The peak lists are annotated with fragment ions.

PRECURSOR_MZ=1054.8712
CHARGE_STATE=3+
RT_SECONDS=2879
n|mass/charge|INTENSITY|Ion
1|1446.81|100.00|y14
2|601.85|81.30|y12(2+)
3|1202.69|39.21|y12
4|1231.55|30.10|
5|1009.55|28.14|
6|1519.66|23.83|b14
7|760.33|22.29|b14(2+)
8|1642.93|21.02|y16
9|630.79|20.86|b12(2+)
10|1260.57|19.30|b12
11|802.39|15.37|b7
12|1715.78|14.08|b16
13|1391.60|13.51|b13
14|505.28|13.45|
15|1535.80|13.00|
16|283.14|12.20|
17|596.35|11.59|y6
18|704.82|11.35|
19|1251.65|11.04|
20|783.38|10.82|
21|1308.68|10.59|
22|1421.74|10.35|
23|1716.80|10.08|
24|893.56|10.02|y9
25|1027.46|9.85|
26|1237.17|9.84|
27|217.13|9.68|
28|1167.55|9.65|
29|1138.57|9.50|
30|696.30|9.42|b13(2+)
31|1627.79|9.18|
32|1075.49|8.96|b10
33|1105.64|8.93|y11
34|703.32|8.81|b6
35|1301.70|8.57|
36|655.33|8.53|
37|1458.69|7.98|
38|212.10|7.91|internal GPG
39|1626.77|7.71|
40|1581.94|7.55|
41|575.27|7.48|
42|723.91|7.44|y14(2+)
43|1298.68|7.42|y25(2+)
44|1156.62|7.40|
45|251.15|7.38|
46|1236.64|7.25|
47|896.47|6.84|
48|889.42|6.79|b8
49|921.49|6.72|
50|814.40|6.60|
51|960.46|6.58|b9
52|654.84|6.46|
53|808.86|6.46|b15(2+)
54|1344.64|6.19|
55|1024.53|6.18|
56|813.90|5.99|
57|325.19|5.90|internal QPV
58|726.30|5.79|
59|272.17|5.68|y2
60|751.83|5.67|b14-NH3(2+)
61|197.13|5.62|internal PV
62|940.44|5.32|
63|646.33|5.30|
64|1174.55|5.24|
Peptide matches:
1) PAYSFHVSADGQMQPVPFPPDALIGPGIPR at M+1, highly likely, 90%
Chemical formula: C146H217N37O40S; Cleavages seen: 16 of 29; Neutral mass: 3161.592 Da (M+1 peak); Residues whose order the peaks leave open: P1-F5, G11-Q12, P17-F18, P20-D21, A22-I24, G25-I28, P29-R30

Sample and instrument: Organism(s): Homo sapiens. Recorded for this sample: run type: fraction series; material: cell lysate tryptic digest; method: 2D SCX-RP UHPLC-MS/MS, short gradients; fraction: SCX 100 mM salt step. Protein digestion was performed with trypsin. Ions fragmented via HCD.